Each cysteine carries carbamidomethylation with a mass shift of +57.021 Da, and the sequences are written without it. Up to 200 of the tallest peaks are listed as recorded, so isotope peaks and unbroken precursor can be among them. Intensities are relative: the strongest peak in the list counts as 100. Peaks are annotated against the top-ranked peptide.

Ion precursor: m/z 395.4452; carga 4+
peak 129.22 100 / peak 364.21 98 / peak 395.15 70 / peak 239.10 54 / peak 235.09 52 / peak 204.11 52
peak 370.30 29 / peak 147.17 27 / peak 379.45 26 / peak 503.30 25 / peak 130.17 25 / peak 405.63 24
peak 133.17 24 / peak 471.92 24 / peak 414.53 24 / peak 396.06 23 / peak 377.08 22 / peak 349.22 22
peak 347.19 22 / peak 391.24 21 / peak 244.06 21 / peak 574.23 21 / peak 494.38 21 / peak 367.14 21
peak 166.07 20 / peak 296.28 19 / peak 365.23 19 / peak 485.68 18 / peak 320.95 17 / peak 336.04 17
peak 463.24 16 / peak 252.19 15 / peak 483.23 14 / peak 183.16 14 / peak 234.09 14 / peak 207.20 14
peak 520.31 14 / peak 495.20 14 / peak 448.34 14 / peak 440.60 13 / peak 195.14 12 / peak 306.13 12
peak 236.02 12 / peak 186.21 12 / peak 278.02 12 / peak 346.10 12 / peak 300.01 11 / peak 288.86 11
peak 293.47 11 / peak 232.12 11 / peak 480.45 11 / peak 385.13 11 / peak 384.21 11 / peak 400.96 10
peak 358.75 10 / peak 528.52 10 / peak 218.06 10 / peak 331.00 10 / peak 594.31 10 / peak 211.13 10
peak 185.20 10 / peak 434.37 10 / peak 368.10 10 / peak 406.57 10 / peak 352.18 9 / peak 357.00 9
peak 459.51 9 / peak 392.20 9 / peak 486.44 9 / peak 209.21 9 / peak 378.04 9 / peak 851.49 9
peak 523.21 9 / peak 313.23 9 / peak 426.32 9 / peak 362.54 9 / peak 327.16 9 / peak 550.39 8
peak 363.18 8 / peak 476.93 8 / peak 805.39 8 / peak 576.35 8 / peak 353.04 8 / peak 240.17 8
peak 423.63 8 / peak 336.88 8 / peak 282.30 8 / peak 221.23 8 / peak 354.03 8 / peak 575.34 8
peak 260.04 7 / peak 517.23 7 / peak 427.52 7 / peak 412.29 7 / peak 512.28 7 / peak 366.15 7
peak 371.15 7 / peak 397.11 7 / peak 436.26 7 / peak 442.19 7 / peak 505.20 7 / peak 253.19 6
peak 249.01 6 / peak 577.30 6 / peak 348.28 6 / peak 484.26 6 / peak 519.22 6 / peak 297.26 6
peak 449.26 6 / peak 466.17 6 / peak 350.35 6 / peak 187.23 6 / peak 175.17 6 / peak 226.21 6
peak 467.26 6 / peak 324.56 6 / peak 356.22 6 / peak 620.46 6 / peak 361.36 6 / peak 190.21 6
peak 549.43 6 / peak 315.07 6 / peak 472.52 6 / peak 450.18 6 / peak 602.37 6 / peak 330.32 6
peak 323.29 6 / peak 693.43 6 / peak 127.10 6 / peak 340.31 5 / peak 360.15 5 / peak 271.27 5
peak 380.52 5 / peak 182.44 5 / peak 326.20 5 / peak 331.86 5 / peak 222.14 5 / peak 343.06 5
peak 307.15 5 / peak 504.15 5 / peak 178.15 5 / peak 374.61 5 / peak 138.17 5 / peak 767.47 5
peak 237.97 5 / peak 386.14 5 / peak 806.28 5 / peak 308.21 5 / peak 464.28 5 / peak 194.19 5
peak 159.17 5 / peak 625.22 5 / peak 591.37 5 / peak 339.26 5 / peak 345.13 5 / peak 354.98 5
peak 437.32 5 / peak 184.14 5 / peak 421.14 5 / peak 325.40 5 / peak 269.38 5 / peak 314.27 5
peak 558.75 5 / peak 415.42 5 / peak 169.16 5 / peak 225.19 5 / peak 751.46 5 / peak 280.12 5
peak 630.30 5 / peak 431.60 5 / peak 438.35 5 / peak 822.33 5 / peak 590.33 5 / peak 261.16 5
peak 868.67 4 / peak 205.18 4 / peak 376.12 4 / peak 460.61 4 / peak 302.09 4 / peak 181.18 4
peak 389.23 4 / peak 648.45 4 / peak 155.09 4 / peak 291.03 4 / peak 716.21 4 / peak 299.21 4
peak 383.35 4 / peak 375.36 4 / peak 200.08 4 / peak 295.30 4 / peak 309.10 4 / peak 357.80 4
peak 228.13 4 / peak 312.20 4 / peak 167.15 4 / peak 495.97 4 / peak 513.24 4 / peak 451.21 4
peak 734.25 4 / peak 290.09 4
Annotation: 147.17 [y1 +K]; 204.11 [y2 +G]; 364.21 [y3 +C]; 463.24 [y4 +V]; 591.37 [y5 +Q]; 822.33 [y7 +AC]; 480.45 [y8^2 +H]; 239.10 [b2 +HT]; 523.21 [b5 +GVK]; 379.45 [b7^2 +PH]; 129.22 [y1-H2O]; 346.10 [y3-H2O]; 574.23 [y5-NH3]; 211.13 [a2]; 365.23 [y3 iso1]; 464.28 [y4 iso1]; 575.34 [y5-NH3 iso1]
Top hit: HTGVKPHACQVCGK, confident, 99%
Modifications: only the fixed ones
Formula: C65H107N23O19S2
Precursor mass error: -2.4 ppm
Matched intensity: 22%
Cleavages seen: 9 of 13
Organism: Homo sapiens
Order taken from the database: H1-T2, G3-K5, A8-C9

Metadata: organism=Homo sapiens. Sample conditions: run type: fraction series; strain: HCCLM3; material: cultured cells; health: hepatocellular carcinoma; medium: DMEM with 10% fetal bovine serum; extract: whole-cell lysate tryptic peptides, high-pH reversed-phase fractionated; fraction: 4. Enzyme: trypsin. Acquisition: HCD on Q Exactive HF. Low-resolution MS/MS; allow 0.5 m/z on fragment masses.